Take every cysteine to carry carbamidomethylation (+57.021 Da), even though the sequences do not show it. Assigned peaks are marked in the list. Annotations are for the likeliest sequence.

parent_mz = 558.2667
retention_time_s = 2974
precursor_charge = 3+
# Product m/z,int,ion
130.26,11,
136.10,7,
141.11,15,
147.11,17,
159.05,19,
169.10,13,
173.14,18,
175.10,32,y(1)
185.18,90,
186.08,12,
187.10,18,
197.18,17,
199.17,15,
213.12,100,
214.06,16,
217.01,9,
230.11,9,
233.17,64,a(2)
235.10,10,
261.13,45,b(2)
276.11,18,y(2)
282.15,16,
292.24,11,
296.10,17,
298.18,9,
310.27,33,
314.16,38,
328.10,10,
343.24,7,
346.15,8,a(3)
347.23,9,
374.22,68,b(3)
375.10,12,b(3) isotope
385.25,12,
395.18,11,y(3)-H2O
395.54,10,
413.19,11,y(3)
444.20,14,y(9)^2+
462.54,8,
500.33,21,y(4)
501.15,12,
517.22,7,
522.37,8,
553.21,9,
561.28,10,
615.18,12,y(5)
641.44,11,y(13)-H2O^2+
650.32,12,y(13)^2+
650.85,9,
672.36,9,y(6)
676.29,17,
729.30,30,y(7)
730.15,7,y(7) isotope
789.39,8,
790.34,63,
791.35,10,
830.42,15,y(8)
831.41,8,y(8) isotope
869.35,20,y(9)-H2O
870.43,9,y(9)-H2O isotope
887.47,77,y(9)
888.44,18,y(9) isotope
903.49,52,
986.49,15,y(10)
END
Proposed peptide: M(+15.99)LIPDTVGTGGDSHTR (0.99)
Chemical formula: C68H113N21O26S
Share of listed intensity explained: 41%
Cleavages seen: 12 of 15
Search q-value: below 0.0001
Protein: Aconitate hydratase B (AB1Y20_016560, A0AB34IB11)
Species: Prymnesium parvum

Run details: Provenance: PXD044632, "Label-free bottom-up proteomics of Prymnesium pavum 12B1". The sample comes from Prymnesium parvum. Enzyme used for proteolysis: trypsin. Fragment spectra were generated by HCD and measured on Orbitrap Fusion. The fragment scans are low resolution (about ±0.5 m/z).